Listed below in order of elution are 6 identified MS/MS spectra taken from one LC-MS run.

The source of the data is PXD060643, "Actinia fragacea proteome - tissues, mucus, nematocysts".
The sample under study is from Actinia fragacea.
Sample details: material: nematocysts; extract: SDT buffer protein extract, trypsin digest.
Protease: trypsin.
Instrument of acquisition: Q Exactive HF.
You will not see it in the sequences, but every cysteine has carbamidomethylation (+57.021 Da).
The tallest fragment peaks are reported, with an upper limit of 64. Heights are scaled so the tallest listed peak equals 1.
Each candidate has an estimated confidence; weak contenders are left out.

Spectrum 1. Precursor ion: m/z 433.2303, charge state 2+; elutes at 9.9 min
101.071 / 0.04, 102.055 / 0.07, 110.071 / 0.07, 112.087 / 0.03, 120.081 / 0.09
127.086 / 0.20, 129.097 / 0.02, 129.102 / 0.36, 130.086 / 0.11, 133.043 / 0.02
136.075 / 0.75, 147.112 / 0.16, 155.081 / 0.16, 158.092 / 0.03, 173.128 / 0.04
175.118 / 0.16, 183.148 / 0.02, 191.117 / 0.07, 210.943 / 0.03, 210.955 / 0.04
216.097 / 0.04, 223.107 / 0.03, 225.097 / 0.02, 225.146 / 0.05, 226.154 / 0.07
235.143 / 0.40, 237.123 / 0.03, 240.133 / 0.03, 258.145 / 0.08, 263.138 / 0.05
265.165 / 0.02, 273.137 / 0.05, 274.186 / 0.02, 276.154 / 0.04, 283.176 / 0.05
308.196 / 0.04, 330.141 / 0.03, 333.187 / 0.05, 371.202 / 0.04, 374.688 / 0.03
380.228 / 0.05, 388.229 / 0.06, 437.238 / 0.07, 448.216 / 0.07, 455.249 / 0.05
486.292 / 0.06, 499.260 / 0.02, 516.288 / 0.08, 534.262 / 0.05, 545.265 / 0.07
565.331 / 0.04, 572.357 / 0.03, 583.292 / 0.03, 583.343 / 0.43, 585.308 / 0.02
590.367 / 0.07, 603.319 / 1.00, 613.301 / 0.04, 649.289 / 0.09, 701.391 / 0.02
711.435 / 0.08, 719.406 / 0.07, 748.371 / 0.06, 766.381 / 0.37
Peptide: VYSQNVR
Probability correct: 99%
Explained intensity: 49%; Protein match: AMP deaminase (LOC116291699, A0A6P8HQ49); Position in protein: 500-506; Neutral mass: 864.446 Da
Peak annotations: 101.07 is immonium Q, 112.09 is immonium R-NH3, 136.08 is immonium Y, 158.09 is y1-NH3, 175.12 is y1, 216.10 is internal-SQ, 235.14 is a2, 263.14 is b2, 274.19 is y2, 330.14 is internal-SQN, 371.20 is y3-NH3, 374.69 is y6-H2O^2, 388.23 is y3, 499.26 is y4-NH3, 516.29 is y4, 585.31 is y5-H2O, 603.32 is y5, 748.37 is y6-H2O, 766.38 is y6

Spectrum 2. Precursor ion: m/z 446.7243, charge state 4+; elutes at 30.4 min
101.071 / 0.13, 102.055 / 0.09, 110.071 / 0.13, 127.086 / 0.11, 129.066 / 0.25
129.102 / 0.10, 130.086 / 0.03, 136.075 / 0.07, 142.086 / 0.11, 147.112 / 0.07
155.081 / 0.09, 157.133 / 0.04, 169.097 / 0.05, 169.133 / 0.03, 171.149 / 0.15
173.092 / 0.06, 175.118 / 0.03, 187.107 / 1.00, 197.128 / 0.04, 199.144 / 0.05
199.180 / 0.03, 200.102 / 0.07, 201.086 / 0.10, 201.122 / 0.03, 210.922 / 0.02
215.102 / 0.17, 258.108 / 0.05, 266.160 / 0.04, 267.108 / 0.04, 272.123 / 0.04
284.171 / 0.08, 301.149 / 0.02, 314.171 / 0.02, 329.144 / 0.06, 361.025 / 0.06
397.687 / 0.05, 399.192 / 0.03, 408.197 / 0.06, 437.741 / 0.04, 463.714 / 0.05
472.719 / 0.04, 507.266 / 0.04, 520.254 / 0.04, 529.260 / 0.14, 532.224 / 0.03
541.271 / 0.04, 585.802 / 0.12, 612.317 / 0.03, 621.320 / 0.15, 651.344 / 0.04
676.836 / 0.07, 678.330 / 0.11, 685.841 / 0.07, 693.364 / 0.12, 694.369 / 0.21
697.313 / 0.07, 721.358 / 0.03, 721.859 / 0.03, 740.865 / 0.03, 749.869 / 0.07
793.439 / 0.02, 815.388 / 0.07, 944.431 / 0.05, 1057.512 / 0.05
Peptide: DVAGAEALLEHHQEHK
Probability correct: 99%
Explained intensity: 71%; Protein match: Spectrin alpha chain, non-erythrocytic 1-like (LOC116308157, A0A6P8J9G7); Position in protein: 395-410; Neutral mass: 1782.868 Da
Peak annotations: 101.07 is immonium Q, 102.06 is immonium E, 110.07 is immonium H, 129.07 is internal-AG, 129.10 is y1-H2O, 130.09 is y1-NH3, 147.11 is y1, 173.09 is internal-AE-CO, 187.11 is a2, 200.10 is internal-AGA, 201.09 is internal-AE, 215.10 is b2, 258.11 is internal-QE, 266.16 is y2-H2O, 267.11 is internal-EH, 272.12 is internal-AEA, 284.17 is y2, 314.17 is internal-EAL, 329.14 is internal-AGAE, 399.19 is y6-H2O^2, 408.20 is y6^2, 463.71 is y7-H2O^2, 472.72 is y7^2, 520.25 is y8-H2O^2, 529.26 is y8^2, 532.22 is internal-EHHQ, 541.27 is y4, 585.80 is y9^2, 612.32 is y10-H2O^2, 621.32 is y10^2, 676.84 is y11-H2O^2, 678.33 is y5, 685.84 is y11^2, 721.36 is y12^2, 721.86 is y12^2 M+1, 740.87 is y13-H2O^2, 749.87 is y13^2, 815.39 is y6, 944.43 is y7, 1057.51 is y8

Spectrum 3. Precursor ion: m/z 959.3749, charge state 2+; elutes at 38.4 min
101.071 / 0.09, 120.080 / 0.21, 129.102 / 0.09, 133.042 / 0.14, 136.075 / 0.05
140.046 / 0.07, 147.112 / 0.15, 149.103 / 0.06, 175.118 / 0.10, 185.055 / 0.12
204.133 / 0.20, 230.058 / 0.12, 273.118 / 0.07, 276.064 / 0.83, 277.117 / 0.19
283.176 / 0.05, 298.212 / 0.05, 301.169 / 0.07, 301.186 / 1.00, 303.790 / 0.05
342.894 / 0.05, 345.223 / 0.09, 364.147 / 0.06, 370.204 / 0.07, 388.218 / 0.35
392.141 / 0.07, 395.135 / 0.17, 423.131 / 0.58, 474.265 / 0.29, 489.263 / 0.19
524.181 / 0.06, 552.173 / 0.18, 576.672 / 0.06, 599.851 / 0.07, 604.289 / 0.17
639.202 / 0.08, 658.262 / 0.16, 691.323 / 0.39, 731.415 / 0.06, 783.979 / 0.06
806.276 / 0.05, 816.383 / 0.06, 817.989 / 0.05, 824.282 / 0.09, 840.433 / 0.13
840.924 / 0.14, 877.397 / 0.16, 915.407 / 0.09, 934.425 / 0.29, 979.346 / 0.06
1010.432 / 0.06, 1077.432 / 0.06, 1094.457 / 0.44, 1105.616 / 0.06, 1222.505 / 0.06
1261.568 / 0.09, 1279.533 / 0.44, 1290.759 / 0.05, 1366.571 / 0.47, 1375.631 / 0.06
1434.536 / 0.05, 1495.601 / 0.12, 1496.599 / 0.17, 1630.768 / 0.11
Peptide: CDFESGQCGWSDTSPGK
Probability correct: 99%
Explained intensity: 75%; Protein match: MAM and LDL-receptor class A domain-containing protein 2-like (LOC116297172, A0A6P8I808); Position in protein: 5521-5537; Neutral mass: 1916.735 Da
Peak annotations: 101.07 is immonium Q, 120.08 is immonium F, 129.10 is y1-H2O, 133.04 is a1, 147.11 is y1, 204.13 is y2, 273.12 is internal-SGQ, 276.06 is b2, 277.12 is internal-FE, 283.18 is y3-H2O, 301.19 is y3, 364.15 is internal-FES, 370.20 is y4-H2O, 388.22 is y4, 392.14 is internal-DFE, 395.14 is a3, 423.13 is b3, 489.26 is y5, 524.18 is a4, 552.17 is b4, 604.29 is y6, 639.20 is b5, 691.32 is y7, 806.28 is b7-H2O, 824.28 is b7, 877.40 is y8, 934.43 is y9, 1077.43 is y10-NH3, 1094.46 is y10, 1222.51 is y11, 1279.53 is y12, 1366.57 is y13, 1495.60 is y14, 1496.60 is y14 M+1

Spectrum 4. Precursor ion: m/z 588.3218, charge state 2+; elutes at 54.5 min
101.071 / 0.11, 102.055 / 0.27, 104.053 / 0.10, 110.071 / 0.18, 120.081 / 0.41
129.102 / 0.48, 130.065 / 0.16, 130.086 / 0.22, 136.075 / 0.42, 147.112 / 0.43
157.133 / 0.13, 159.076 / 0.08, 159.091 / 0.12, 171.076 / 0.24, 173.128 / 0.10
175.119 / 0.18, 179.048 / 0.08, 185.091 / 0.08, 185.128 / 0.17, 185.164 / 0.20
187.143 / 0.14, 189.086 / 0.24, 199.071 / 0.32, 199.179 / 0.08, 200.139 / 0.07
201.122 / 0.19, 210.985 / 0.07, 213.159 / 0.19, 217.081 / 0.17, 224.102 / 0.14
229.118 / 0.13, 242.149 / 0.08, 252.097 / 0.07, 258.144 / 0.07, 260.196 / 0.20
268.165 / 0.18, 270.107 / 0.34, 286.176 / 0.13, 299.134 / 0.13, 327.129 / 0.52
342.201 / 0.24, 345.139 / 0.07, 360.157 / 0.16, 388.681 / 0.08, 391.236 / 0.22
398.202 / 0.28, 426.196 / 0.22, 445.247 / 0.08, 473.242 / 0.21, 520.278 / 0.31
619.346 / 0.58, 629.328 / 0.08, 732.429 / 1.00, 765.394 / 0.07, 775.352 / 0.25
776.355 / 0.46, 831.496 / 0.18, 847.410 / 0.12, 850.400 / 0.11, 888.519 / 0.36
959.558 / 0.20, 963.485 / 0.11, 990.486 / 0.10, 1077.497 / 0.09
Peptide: ESAGVIVEMIK
Probability correct: 99%
Explained intensity: 59%; Protein match: RuvB-like helicase (LOC116289581, A0A6P8HIC3); Position in protein: 47-57; Neutral mass: 1174.629 Da
Peak annotations: 102.06 is a1, 104.05 is immonium M, 129.10 is y1-H2O, 130.09 is y1-NH3, 147.11 is y1, 159.08 is internal-SA, 185.16 is internal-VI-CO, 189.09 is a2, 199.07 is b2-H2O, 201.12 is internal-VE-CO, 213.16 is internal-VI, 217.08 is b2, 229.12 is internal-VE, 260.20 is y2, 270.11 is b3-H2O, 327.13 is b4-H2O, 342.20 is internal-IVE, 345.14 is b4, 360.16 is internal-VEM, 391.24 is y3, 426.20 is b5-H2O, 473.24 is internal-IVEM, 520.28 is y4, 619.35 is y5, 732.43 is y6, 831.50 is y7, 888.52 is y8, 959.56 is y9

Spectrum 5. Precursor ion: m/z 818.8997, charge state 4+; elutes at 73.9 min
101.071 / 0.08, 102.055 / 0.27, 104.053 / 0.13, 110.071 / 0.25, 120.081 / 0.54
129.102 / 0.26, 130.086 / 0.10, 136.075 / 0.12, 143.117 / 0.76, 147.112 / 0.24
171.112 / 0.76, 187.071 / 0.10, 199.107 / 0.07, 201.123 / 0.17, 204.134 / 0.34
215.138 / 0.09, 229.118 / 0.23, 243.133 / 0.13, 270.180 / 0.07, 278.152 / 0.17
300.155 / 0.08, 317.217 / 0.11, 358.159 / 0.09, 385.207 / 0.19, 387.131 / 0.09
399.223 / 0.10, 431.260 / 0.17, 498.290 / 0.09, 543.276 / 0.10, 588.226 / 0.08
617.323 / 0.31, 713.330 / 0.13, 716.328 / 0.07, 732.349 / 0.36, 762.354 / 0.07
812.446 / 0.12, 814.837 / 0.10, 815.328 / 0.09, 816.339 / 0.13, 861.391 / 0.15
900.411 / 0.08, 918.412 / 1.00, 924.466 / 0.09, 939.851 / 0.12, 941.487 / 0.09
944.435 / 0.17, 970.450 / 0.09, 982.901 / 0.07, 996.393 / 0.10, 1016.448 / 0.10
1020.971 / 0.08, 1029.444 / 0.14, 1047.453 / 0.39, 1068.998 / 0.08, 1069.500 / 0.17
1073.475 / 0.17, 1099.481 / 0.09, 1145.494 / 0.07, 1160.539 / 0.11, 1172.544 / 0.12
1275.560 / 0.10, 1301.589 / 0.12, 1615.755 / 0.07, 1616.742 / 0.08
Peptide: AVVDLSNLEVEKPTEMELDLEGEDGENLGK
Probability correct: 99%
Explained intensity: 67%; Protein match: Multiple C2 and transmembrane domain-containing protein 1-like isoform X1 (LOC116295532, A0A6P8HV89); Position in protein: 181-210; Neutral mass: 3271.570 Da
Peak annotations: 102.06 is immonium E, 104.05 is immonium M, 129.10 is y1-H2O, 130.09 is y1-NH3, 143.12 is a2, 147.11 is y1, 171.11 is b2, 187.07 is internal-EG, 199.11 is internal-PT, 201.12 is internal-LS, 204.13 is y2, 215.14 is internal-LE-CO, 229.12 is internal-DL, 243.13 is internal-LE, 270.18 is b3, 300.16 is internal-LEG, 317.22 is y3, 358.16 is internal-EVE, 385.21 is b4, 431.26 is y4, 498.29 is b5, 543.28 is y5-NH3, 588.23 is internal-PTEME, 617.32 is y6, 732.35 is y7, 812.45 is b8, 861.39 is y8, 918.41 is y9, 924.47 is b9-NH3, 941.49 is b9, 1029.44 is y10-H2O, 1047.45 is y10, 1160.54 is y11, 1275.56 is y12

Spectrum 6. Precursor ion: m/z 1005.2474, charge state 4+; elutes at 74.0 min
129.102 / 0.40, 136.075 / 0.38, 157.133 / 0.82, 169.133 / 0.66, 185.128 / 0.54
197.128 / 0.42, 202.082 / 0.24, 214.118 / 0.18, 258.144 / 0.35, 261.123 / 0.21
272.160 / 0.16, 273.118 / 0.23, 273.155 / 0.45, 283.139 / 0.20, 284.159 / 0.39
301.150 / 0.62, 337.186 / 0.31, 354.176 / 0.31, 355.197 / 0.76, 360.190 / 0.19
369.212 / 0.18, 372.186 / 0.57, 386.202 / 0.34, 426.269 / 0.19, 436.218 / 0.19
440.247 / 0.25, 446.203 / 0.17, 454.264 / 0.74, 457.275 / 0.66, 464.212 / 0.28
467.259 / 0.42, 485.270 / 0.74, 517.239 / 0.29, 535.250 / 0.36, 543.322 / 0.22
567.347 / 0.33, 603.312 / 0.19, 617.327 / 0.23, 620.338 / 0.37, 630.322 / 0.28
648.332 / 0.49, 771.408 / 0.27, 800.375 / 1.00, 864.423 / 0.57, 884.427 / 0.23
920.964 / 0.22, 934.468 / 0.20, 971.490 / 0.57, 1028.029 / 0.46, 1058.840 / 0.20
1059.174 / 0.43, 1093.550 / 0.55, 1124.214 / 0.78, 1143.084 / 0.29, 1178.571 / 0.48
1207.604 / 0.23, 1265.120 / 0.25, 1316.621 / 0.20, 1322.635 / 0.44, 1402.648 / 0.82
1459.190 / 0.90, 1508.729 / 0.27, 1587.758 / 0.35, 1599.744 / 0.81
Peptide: ALSGGVYPVSAVLCDDEVMLTIKPGEHGSTYGGNPLGTR
Probability correct: 99%
Explained intensity: 81%; Protein match: Ornithine aminotransferase (LOC116303457, A0A6P8IRH7); Position in protein: 286-324; Neutral mass: 4016.960 Da
Peak annotations: 136.08 is immonium Y, 157.13 is a2, 169.13 is internal-PV-CO, 185.13 is b2, 197.13 is internal-PV, 202.08 is internal-SGG, 214.12 is internal-GGV, 258.14 is internal-LSG, 261.12 is internal-YP, 272.16 is b3, 284.16 is internal-PVS, 301.15 is internal-SGGV, 355.20 is internal-PVSA, 360.19 is internal-VYP, 369.21 is internal-PLGT, 386.20 is b5, 454.26 is internal-PVSAV, 457.28 is a6, 467.26 is b6-H2O, 485.27 is b6, 543.32 is y5, 567.35 is internal-PVSAVL, 620.34 is a7, 630.32 is b7-H2O, 648.33 is b7, 771.41 is y8, 800.38 is y16^2, 864.42 is y17^2, 920.96 is y18^2, 934.47 is y9, 971.49 is y19^2, 1028.03 is y20^2, 1058.84 is y30^3, 1059.17 is y30^3 M+1, 1093.55 is y21^2, 1124.21 is y32^3, 1143.08 is y22^2, 1178.57 is y33^3, 1207.60 is y23^2, 1265.12 is y24^2, 1316.62 is y13, 1322.64 is y25^2, 1402.65 is y26^2, 1459.19 is y27^2, 1508.73 is y28^2, 1587.76 is y30^2, 1599.74 is y16